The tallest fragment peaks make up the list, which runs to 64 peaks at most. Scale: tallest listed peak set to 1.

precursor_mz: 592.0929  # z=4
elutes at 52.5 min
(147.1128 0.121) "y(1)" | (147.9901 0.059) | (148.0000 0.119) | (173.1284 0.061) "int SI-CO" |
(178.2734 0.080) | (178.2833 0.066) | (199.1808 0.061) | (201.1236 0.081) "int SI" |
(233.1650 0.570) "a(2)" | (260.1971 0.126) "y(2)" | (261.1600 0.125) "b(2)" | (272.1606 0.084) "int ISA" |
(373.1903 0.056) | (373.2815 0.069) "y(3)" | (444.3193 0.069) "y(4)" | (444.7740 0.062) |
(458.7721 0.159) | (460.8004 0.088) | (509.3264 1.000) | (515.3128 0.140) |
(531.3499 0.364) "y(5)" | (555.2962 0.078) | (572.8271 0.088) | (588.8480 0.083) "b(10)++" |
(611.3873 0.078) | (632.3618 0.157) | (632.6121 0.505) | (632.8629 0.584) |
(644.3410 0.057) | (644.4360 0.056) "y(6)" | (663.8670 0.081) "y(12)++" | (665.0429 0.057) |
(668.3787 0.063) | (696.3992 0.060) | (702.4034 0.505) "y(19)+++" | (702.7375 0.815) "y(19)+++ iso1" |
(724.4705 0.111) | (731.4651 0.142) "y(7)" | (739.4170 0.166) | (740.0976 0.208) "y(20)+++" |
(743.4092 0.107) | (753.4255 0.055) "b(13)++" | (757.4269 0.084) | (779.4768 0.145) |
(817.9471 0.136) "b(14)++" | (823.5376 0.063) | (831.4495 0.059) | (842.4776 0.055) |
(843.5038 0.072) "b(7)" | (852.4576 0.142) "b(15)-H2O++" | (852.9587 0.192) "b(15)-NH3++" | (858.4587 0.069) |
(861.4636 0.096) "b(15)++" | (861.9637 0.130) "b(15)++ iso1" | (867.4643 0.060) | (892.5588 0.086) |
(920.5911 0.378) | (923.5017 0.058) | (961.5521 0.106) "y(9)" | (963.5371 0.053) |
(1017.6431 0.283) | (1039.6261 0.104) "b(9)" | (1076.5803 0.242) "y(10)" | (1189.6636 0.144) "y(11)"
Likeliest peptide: FLLERIAPVHIDTESISALIK
Assignment confidence: very high
Also possible: none in contention
Mods: none
Molecular formula: C109H181N27O31
Monoisotopic mass: 2364.3417 Da
Precursor error: +0.3 ppm
Intensity explained: 48%
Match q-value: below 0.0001
Order taken from the database: L3-A7, P8-V9

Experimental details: Organisms in this study: Homo sapiens and Mus musculus. Conditions of this sample: genotype: JMJD5 catalytically dead mutant. The protein sample was treated with trypsin for digestion. For these measurements the instrument was Orbitrap Fusion Lumos and fragmentation was done by HCD.